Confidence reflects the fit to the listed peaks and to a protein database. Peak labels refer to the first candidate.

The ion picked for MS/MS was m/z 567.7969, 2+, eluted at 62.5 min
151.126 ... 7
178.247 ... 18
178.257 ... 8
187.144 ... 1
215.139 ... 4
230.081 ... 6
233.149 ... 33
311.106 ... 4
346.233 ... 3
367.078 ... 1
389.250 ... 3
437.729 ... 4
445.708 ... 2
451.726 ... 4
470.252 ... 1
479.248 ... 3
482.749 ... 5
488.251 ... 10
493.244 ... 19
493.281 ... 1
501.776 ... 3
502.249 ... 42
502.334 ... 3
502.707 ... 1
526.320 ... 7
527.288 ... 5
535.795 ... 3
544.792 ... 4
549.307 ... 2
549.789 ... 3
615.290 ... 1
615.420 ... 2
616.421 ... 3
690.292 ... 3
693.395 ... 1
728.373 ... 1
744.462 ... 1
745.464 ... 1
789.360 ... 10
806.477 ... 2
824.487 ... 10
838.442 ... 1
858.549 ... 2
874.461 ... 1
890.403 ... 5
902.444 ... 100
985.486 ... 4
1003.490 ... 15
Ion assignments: 215.139 (y2-H2O) | 233.149 (y2) | 311.106 (b2) | 346.233 (y3) | 451.726 (b7^2) | 493.244 (b8-H2O^2) | 502.249 (b8^2) | 535.795 (precursor-CH4SO^2) | 690.292 (b5) | 693.395 (y6-H2O) | 789.360 (b6) | 806.477 (y7-H2O) | 824.487 (y7) | 838.442 (b7-CH4SO) | 902.444 (b7) | 985.486 (b8-H2O) | 1003.490 (b8)
Possible identities:
- YM(ox)LEHVITL, 99%
Modifications: oxidation on M2 | Precursor error: +0.1 ppm | Cleavages seen: 5 of 8 | Observed mass: 1133.579 Da | Order not shown by the fragments: Y1-M2, L3-H5

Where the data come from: Organism: Homo sapiens. Measurement was carried out with no protease digestion. Fragmentation used: CID.